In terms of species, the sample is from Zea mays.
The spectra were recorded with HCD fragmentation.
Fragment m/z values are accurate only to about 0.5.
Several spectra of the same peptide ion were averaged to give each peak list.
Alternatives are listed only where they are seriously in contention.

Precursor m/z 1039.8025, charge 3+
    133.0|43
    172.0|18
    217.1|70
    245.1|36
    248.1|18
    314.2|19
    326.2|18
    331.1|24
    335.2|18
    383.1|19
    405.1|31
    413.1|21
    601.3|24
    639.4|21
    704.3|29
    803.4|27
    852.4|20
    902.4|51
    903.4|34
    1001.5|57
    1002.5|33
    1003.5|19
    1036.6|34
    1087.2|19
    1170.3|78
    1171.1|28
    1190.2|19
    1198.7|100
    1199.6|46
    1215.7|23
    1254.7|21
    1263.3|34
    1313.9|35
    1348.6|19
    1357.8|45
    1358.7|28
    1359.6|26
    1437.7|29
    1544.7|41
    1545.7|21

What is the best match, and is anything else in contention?
MLC[+57.0215]STEGPAVDFQHPVFNIEEDEHSTK (confidence 99%)

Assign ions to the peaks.
m/z 217.1: a2
m/z 245.1: b2
m/z 248.1: y2
m/z 335.2: y3
m/z 405.1: b3
m/z 601.3: y5
m/z 704.3: b6-H2O
m/z 1036.6: y17(2+)
m/z 1087.2: y9
m/z 1170.3: y20(2+)
m/z 1198.7: y21(2+)
m/z 1263.3: y22(2+)
m/z 1313.9: y23(2+)
m/z 1348.6: y11
m/z 1544.7: y13
m/z 1545.7: y13 isotope

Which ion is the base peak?
m/z 1198.7, ion y21(2+), the last 21 residues (GPAVDFQHPVFNIEEDEHSTK), charge 2+.